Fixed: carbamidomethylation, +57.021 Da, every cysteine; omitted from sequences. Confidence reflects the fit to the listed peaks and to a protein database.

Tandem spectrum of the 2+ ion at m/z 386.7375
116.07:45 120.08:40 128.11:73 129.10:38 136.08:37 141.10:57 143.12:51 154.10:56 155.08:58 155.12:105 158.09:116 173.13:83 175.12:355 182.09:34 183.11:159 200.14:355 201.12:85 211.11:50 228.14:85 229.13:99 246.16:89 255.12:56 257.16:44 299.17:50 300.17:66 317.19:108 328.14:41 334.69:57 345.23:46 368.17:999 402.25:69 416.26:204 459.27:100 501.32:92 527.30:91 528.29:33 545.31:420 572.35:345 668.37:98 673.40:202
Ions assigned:
158.09 y1-NH3
173.13 a2
175.12 y1
183.11 b2-H2O
201.12 b2
257.16 y2-NH3
299.17 internal AVQ
402.25 y3
501.32 y4
572.35 y5
673.40 y6
Sequence: VTAVQVR 0.99
PTMs: none | Elemental formula: C33H61N11O10 | Explained intensity: 31% | Bonds covered: 5 of 6 | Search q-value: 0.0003 | Source protein: Iron-sulfur cluster assembly SufBD family protein Rv1461 (Rv1461, P9WFP7) | Location: 289-295 | Taxon: Mycobacterium tuberculosis | Neutral mass: 771.460 Da | Residues whose order the peaks leave open: Q5-V6

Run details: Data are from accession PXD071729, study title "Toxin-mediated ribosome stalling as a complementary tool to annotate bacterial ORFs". Organism of origin: Mycobacterium tuberculosis H37Rv. The enzyme used for digestion was trypsin. Source instrument: Orbitrap Eclipse.